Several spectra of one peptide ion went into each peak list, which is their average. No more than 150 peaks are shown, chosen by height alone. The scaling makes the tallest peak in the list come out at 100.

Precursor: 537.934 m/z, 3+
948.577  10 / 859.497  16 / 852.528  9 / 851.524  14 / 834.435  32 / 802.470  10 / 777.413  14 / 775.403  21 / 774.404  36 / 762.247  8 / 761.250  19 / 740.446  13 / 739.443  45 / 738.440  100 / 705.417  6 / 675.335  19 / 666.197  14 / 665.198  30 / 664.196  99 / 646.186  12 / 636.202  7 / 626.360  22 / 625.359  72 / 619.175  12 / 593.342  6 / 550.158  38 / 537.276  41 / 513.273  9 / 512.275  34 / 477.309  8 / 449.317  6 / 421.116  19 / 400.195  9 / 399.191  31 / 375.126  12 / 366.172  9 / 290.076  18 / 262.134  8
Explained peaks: 262.134 (y2); 290.076 (b2); 366.172 (IHD internal); 375.126 (MEN internal); 399.191 (y3); 400.195 (y3 iso1); 421.116 (b3); 477.309 (ILIH internal); 512.275 (y4); 513.273 (y4 iso1); 550.158 (b4); 625.359 (y5); 626.360 (y5 iso1); 636.202 (a5); 646.186 (b5-H2O); 664.196 (b5); 665.198 (b5 iso1); 666.197 (b5 iso2); 738.440 (y6); 739.443 (y6 iso1); 740.446 (y6 iso2); 761.250 (b6); 762.247 (b6 iso1); 851.524 (y7); 852.528 (y7 iso1); 948.577 (y8)
Top candidate: C[+57.0215]EMENPLILIHDK
Probability: 99%
Mods: carbamidomethylation on C1
Elemental formula: C69H114N18O22S2
Bonds covered: 10 of 12

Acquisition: The sample derives from Zea mays. The data were collected using CID fragmentation.